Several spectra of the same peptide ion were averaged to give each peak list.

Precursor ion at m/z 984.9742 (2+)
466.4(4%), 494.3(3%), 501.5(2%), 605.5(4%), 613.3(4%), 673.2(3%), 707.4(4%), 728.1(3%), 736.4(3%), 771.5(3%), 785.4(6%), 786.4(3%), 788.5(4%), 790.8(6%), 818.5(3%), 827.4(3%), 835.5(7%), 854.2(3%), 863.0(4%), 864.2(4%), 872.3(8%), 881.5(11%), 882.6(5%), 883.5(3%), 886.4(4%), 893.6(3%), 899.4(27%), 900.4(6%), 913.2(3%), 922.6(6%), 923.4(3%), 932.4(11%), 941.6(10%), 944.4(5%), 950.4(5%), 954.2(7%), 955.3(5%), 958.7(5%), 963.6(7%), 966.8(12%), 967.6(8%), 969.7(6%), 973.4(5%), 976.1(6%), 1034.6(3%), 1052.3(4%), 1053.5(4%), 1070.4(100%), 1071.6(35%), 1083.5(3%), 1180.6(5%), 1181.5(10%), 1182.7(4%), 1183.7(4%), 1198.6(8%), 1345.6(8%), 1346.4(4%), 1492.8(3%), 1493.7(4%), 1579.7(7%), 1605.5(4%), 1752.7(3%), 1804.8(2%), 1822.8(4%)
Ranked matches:
#1 LLYSM[+15.9949]FQPSTGDFTFAK (secure)
Share of listed intensity explained: 59%; Bond coverage: 10 of 16; Protein: DNA ligase 1 (cdc17, P12000); Position in protein: 529-545; Taxon: Schizosaccharomyces pombe
Peaks accounted for: y10+ (1070.4), y10+ 13C (1071.6), b7+ (899.4), b7-H2O+ (881.5), y11-NH3+ (1181.5), y11+ (1198.6), y12+ (1345.6), y14+ (1579.7), y7+ (785.4), b7+ 13C (900.4), precursor-H2O++ (976.1), b7-H2O+ 13C (882.6), y11-H2O+ (1180.6), y9+ (973.4), y8+ (886.4), b16+ (1822.8), y5+ (613.3), y12+ 13C (1346.4), y11-NH3+ 13C (1182.7), b6+ (771.5), y13+ (1492.8), b9+ (1083.5), y7+ 13C (786.4), b16-H2O+ (1804.8)

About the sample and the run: Origin (species): Schizosaccharomyces pombe. Fragmentation technique: CID. Expect fragment mass errors of up to 0.5 m/z.